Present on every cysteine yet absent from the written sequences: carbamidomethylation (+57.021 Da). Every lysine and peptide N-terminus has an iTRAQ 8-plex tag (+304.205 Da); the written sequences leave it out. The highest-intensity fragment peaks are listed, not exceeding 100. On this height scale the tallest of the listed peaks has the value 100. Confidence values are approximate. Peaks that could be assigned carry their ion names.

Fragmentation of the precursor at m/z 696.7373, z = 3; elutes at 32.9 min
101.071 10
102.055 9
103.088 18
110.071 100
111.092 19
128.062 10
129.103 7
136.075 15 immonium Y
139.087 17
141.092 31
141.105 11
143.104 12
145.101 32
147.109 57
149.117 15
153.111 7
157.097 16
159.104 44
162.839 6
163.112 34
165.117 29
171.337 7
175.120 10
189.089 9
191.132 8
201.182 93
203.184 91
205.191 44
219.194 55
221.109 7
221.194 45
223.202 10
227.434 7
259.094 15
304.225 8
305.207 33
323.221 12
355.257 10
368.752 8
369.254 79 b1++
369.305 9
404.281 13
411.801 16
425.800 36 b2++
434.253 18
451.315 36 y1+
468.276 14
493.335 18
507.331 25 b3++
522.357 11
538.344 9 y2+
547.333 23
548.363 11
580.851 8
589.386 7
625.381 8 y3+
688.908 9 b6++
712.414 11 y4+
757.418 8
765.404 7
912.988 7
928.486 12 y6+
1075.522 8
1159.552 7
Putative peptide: KIYFTDSSSK (0.99)
Precursor mass error: -6.2 ppm
Backbone bonds with an ion: 8 of 9
Neutral mass: 2087.190 Da
Order not shown by the fragments: T5-D6

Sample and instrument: The sample material stems from Capra hircus. Sample details: strain: Anhui white goat; material: ovary; itraq mix: prepubertal and pubertal ovaries. enzyme=trypsin. Which instrument? Q Exactive HF.